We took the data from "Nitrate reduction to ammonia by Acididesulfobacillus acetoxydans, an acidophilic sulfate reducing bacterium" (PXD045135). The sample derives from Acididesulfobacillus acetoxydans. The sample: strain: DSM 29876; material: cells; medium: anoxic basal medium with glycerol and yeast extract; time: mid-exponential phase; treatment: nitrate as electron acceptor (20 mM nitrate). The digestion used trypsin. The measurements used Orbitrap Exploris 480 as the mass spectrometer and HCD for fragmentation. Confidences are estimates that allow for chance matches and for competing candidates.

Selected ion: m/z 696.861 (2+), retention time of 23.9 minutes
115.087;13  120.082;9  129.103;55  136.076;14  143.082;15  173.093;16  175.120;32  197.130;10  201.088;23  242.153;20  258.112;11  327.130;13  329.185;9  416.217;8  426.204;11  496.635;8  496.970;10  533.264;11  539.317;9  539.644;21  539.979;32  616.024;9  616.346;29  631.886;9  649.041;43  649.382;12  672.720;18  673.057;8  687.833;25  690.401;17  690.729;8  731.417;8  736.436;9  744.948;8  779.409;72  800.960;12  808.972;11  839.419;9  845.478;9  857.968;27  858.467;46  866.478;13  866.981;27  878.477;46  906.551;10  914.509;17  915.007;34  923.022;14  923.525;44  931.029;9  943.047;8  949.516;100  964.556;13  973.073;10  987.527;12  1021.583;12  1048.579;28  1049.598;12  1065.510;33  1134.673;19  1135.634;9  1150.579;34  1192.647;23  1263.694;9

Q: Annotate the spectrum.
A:
949.516: y8
779.409: y6
878.477: y7
175.120: y1
616.346: y5
1048.579: y9
1192.647: y11
201.088: b2
173.093: a2
136.076: immonium Y
327.130: b4-H2O
258.112: b3
426.204: b5-H2O

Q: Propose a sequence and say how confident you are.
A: AEGSVAVYEQALR
Estimated probability: 0.99

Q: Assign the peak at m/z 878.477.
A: m/z 878.477 is assigned as y7, that is, the last 7 residues (VYEQALR), charge 1+.

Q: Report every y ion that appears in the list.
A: y1, y5, y6, y7, y8, y9 and y11.

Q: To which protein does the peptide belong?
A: Uncharacterized protein (DEACI_0150, A0A8S0WKQ0), residues 2 to 14.

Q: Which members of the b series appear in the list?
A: b2 and b3.